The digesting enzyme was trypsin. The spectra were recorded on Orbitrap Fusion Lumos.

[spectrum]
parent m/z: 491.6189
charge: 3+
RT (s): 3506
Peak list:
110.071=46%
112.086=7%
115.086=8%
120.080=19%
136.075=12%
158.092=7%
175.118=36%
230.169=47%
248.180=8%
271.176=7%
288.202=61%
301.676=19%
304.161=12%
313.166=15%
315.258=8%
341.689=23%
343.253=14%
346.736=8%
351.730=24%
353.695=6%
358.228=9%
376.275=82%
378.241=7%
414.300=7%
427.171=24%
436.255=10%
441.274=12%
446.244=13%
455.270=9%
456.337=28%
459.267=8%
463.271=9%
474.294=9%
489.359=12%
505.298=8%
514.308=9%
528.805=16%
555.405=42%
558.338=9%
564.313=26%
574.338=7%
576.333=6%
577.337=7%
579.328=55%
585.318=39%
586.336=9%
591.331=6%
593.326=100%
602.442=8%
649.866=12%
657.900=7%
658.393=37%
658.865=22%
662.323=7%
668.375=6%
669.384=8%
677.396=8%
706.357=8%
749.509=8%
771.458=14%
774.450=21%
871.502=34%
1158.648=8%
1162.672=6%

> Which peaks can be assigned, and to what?
m/z 112.086: immonium R-NH3
m/z 120.080: immonium F
m/z 158.092: y1-NH3
m/z 175.118: y1
m/z 230.169: cleaved tag
m/z 271.176: y2-NH3
m/z 288.202: y2
m/z 301.676: b3++
m/z 341.689: b4-NH3++
m/z 436.255: y7++
m/z 446.244: b2
m/z 455.270: b6++
m/z 505.298: y8-H2O++
m/z 514.308: y8++
m/z 528.805: b7++
m/z 564.313: y4
m/z 585.318: b3-NH3
m/z 593.326: b8++
m/z 649.866: b9++
m/z 677.396: y5
m/z 774.450: y6
m/z 871.502: y7

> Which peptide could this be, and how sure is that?
[TMT6plex]-SERPPIFEIR (0.99)

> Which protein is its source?
EGF-like domain-containing protein (LRP1, A0ABI7YCZ1), residues 784 to 793.

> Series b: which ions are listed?
b2, b3, b6, b7, b8 and b9.